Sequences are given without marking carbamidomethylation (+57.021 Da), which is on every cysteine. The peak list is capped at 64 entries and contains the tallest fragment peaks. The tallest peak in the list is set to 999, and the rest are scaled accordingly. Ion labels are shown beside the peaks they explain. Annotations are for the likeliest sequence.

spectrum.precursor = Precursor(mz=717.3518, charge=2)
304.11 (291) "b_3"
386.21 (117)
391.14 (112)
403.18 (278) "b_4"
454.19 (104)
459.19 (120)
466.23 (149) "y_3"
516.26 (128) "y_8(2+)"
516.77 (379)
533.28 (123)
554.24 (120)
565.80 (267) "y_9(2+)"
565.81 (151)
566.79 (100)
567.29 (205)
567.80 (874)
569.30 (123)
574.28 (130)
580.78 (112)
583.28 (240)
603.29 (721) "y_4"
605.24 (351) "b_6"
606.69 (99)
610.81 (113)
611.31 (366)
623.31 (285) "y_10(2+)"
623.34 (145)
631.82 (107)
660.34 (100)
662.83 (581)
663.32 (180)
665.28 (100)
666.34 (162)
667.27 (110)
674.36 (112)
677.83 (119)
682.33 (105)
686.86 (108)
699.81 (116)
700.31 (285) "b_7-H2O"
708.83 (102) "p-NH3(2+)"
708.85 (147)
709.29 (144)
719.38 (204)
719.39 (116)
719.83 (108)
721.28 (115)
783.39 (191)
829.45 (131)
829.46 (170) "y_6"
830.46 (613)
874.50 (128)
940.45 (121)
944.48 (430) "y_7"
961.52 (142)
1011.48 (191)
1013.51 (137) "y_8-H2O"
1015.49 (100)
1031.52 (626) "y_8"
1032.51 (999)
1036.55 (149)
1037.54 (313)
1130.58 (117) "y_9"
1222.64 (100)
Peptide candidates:
- STDVSDLLHQYR - secure, 99%
Mods: none | Elemental formula: C61H96N18O22 | Calculated monoisotopic mass: 1432.6947 Da | Cleavages seen: 7 of 11 | Neutral mass: 1432.689 Da | Order not fixed by the main ion series: S1-T2, Q10-R12

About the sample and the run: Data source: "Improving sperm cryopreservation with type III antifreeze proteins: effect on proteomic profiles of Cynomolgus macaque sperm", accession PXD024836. Sample conditions: organism: Macaca fascicularis; material: sperm. The sample was digested using trypsin. Measurements were performed with timsTOF Pro as the instrument.